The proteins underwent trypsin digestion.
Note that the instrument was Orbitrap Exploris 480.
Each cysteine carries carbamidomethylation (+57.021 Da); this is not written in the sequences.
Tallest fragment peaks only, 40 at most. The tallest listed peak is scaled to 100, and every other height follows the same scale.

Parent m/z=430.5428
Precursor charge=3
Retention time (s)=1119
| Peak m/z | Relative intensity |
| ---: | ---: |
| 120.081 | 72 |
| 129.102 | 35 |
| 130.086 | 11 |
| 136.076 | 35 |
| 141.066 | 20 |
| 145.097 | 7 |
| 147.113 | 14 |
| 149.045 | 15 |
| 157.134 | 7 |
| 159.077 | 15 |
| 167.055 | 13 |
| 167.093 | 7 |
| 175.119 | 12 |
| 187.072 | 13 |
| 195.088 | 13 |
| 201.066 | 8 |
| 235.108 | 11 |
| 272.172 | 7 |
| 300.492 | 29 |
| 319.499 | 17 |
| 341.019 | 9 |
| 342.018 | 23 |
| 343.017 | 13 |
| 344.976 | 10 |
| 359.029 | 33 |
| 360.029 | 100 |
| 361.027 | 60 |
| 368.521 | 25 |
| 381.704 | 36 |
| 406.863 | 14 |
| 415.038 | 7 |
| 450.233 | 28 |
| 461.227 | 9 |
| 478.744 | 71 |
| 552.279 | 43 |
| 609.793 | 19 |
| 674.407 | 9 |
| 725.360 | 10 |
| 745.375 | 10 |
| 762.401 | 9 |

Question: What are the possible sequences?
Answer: ADFGHGGGYRPR
Conf.: 99%

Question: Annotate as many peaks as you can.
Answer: imm(F) (120.08) | y9^2 (478.74) | y10^2 (552.28) | y7^2 (381.70) | imm(Y) (136.08) | y8^2 (450.23) | y10^3 (368.52) | y11^2 (609.79) | y9^3 (319.50) | a2 (159.08) | y11^3 (406.86) | b2 (187.07) | GH internal (195.09) | y1 (175.12) | y7-NH3 (745.38) | y7 (762.40) | GH-CO internal (167.09) | y2 (272.17)